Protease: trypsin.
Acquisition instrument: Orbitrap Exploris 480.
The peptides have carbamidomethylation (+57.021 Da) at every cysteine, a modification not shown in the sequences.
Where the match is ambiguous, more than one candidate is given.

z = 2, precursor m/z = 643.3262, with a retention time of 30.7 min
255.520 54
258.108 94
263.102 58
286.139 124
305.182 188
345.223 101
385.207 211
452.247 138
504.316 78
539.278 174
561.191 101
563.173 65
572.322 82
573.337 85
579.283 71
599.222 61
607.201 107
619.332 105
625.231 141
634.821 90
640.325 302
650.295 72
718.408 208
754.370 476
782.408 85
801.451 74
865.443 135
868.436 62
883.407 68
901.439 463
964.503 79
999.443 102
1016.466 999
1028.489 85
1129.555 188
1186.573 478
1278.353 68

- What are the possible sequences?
    VGLDFNTSFTGK: 99%

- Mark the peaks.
  263.10 int(DF), 286.14 int(GLD), 305.18 y3, 385.21 b4, 452.25 y4, 539.28 y5, 634.82 prec-NH3(2+), 640.33 y6, 754.37 y7, 901.44 y8, 999.44 y9-NH3, 1016.47 y9, 1129.56 y10, 1186.57 y11

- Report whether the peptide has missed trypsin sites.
  Zero missed sites.